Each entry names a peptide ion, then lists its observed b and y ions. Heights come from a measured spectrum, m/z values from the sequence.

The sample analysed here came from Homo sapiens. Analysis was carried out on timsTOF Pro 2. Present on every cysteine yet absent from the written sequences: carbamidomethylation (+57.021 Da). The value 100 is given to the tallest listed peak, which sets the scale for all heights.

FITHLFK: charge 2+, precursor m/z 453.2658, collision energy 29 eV
261.160 <61> "b2+"
294.181 <35> "y2+"
407.265 <77> "y3+"
499.266 <75> "b4+"
544.324 <46> "y4+"
612.350 <33> "b5+"
645.372 <100> "y5+"
758.456 <42> "y6+"

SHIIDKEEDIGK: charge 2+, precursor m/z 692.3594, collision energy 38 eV
225.098 <47> "b2+"
317.218 <25> "y3+"
338.182 <53> "b3+"
432.245 <33> "y4+"
451.266 <78> "b4+"
561.288 <100> "y5+"
566.293 <34> "b5+"
690.330 <37> "y6+"
818.425 <15> "y7+"
823.431 <25> "b7+"
933.452 <38> "y8+"
1046.536 <53> "y9+"
1067.500 <18> "b9+"
1159.620 <21> "y10+"
1180.584 <25> "b10+"
1237.606 <27> "b11+"

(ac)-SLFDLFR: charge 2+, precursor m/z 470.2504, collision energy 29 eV
322.187 <100> "y2+"
435.271 <82> "y3+"
550.298 <56> "y4+"
697.367 <67> "y5+"
810.451 <86> "y6+"

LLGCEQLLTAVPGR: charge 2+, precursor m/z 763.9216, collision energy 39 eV
284.197 <36> "b3+"
329.193 <100> "y3+"
428.262 <45> "y4+"
444.228 <19> "b4+"
499.299 <38> "y5+"
600.346 <46> "y6+"
701.329 <28> "b6+"
713.430 <32> "y7+"
814.413 <26> "b7+"
826.515 <27> "y8+"
927.497 <24> "b8+"
954.573 <29> "y9+"
1083.616 <31> "y10+"
1198.650 <34> "b11+"
1300.668 <27> "y12+"

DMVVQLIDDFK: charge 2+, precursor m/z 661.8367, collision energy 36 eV
247.075 <83> "b2+"
294.181 <38> "y2+"
346.143 <58> "b3+"
409.208 <52> "y3+"
524.235 <40> "y4+"
573.270 <49> "b5+"
637.319 <47> "y5+"
686.354 <100> "b6+"
750.403 <48> "y6+"
878.462 <82> "y7+"
977.530 <66> "y8+"
1076.599 <64> "y9+"

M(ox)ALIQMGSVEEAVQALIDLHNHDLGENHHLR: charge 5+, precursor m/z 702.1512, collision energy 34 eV
332.164 <46> "b3+"
425.262 <31> "y3+"
431.718 <10> "y7++"
445.248 <69> "b4+"
488.260 <79> "y8++"
545.773 <40> "y9++"
562.321 <33> "y4+"
573.307 <37> "b5+"
614.302 <57> "y10++"
671.324 <47> "y11++"
676.364 <46> "y5+"
704.347 <64> "b6+"
739.853 <59> "y12++"
761.368 <49> "b7+"
796.395 <100> "y13++"
805.406 <35> "y6+"
848.400 <18> "b8+"
853.909 <51> "y14++"
862.428 <26> "y7+"
910.451 <68> "y15++"
947.469 <43> "b9+"
966.993 <40> "y16++"
975.512 <37> "y8+"
1002.512 <39> "y17++"
1066.541 <35> "y18++"
1076.511 <28> "b10+"
1090.539 <19> "y9+"
1151.594 <42> "y20++"
1227.598 <46> "y10+"
1276.591 <40> "b12+"

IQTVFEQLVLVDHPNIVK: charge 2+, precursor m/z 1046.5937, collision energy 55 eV
570.361 <86> "y5+"
589.334 <63> "b5+"
707.420 <100> "y6+"
921.515 <47> "y8+"
1034.599 <89> "y9+"

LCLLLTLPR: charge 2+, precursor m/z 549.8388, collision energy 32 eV
387.206 <84> "b3+"
486.303 <57> "y4+"
599.388 <100> "y5+"
712.472 <76> "y6+"
825.556 <88> "y7+"
985.586 <27> "y8+"

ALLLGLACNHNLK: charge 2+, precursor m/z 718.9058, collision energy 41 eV
298.213 <16> "b3+"
374.240 <40> "y3+"
411.297 <22> "b4+"
468.318 <28> "b5+"
511.299 <39> "y4+"
581.402 <27> "b6+"
625.342 <34> "y5+"
785.372 <26> "y6+"
856.409 <29> "y7+"
969.493 <11> "y8+"
1026.515 <100> "y9+"
1139.599 <19> "y10+"
1252.683 <25> "y11+"
1290.699 <27> "b12+"

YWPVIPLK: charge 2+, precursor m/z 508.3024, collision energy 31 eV
350.150 <45> "b2+"
357.250 <85> "y3+"
470.334 <65> "y4+"
569.402 <49> "y5+"
666.455 <100> "y6+"